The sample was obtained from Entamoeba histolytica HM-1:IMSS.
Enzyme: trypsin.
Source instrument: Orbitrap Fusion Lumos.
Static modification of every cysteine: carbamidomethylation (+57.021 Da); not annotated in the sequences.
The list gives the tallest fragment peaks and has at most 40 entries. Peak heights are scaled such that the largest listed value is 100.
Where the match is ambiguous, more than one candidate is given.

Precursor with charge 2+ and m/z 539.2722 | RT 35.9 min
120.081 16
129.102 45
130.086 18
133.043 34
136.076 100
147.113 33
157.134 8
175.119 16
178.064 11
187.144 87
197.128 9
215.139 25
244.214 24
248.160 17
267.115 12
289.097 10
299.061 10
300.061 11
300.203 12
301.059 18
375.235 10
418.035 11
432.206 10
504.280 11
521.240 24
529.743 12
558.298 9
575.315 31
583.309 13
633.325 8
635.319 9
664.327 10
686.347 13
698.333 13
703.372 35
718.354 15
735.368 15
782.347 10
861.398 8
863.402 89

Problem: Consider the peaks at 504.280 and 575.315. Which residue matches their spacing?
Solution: Difference 71.035, in line with alanine (A) (residue mass 71.037).

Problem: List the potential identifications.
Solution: TLCQAELSR
ID confidence: high
Could also be: -

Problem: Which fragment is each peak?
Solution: 133.043 imm(C(cam)); 175.119 y1; 187.144 a2; 197.128 b2-H2O; 215.139 b2; 375.235 y3; 432.206 y7++; 504.280 y4; 575.315 y5; 686.347 y6-NH3; 703.372 y6; 863.402 y7